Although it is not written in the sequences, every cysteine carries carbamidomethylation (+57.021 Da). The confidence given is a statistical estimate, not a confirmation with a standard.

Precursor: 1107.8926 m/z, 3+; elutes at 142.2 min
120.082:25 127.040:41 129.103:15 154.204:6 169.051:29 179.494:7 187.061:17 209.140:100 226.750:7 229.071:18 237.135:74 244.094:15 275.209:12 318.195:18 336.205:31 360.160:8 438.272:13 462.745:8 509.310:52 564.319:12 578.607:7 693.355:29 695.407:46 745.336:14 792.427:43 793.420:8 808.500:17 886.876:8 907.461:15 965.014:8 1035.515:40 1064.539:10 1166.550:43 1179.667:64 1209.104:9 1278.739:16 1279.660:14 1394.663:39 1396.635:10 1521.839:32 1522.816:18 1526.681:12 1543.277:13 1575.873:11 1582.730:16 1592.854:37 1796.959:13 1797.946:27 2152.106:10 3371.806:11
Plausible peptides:
1. HVVLDEVDQMLDMGFADQVEEILSVAYKK: 0.99
Modifications: none | Intensity explained: 74% | Protein's organism: Homo sapiens | Order not shown by the fragments: H1-V2, L4-D5, D17-Q18, E20-I22, S24-V25
Assigned peaks: 120.082 imm. F; 129.103 y1-H2O; 209.140 a2; 237.135 b2; 244.094 internal DQ; 275.209 y2; 318.195 b3-H2O; 336.205 b3; 360.160 internal MLD; 438.272 y3; 509.310 y4; 564.319 b5; 693.355 b6; 695.407 y6; 792.427 b7; 808.500 y7; 907.461 b8; 1035.515 b9; 1166.550 b10; 1179.667 y10; 1278.739 y11; 1279.660 b11; 1394.663 b12; 1521.839 y13; 1543.277 y27^2; 1582.730 b14; 1592.854 y14; 1796.959 y16

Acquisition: Sample origin: Homo sapiens. Affinity purification of tagged Nematostella GW182 constructs (full length, CED domain, CED tryptophan-to-alanine mutant, CED deletion, DNAJ fragment) or GST from HEK293 cell lysates, followed by LC-MS/MS on a Q Exactive. Conditions of this sample: strain: HEK293; material: cells; method: affinity purification LC-MS/MS, Q Exactive. The protease here was trypsin. Fragmentation was done with HCD.